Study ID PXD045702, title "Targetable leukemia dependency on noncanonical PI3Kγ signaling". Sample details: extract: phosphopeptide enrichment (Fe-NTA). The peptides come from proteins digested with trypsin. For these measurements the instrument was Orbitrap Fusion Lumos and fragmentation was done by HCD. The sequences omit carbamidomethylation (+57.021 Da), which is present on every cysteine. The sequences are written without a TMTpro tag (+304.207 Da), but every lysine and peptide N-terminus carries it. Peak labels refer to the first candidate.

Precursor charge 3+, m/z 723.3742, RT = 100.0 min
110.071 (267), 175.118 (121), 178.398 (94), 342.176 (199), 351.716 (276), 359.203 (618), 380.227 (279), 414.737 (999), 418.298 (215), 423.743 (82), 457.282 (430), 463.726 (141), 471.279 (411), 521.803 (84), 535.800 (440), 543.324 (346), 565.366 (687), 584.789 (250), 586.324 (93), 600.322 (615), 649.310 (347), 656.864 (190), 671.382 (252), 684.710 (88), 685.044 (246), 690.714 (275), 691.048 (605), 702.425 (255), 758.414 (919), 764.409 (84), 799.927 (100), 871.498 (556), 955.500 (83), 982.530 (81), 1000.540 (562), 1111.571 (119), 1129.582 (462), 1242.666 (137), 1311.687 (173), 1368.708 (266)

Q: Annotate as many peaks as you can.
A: y1 +R (175.118) | y3 +PS (359.203) | y5 +AL (543.324) | y6 +Q (671.382) | y7 +S (758.414) | y8 +L (871.498) | y9 +E (1000.540) | y10 +E (1129.582) | y11 +L (1242.666) | b1 +L (418.298) | b2 +F (565.366) | b3 +H (702.425) | b3(2+) (351.716) | b4(2+) +G (380.227) | b5(2+) +S(+79.97) (463.726) | b7(2+) +LE (584.789) | b8(2+) +E (649.310) | y3-NH3 (342.176) | y9-H2O (982.530) | y10-H2O (1111.571) | y12-H3PO4 (1311.687) | y13-H3PO4 (1368.708) | b5-H3PO4(2+) (414.737) | b6-H3PO4(2+) (471.279) | b7-H3PO4(2+) (535.800) | b8-H3PO4(2+) (600.322) | b9-H3PO4(2+) (656.864) | b11-H3PO4(2+) (764.409) | b12-H3PO4(2+) (799.927) | precursor-H3PO4(3+) (690.714) | immonium H (110.071) | precursor-H3PO4(3+) isotope (691.048)

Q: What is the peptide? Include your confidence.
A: LFHGS(+79.97)LEELSQALPSR
ID confidence: 0.99

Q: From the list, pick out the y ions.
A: y1, y3, y5, y6, y7, y8, y9, y10 and y11.

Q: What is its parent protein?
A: Rho GTPase-activating protein 9 (ARHGAP9, Q9BRR9), residues 109 to 124.

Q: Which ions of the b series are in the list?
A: b1, b2, b3, b4, b5, b7 and b8.

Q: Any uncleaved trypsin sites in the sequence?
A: None.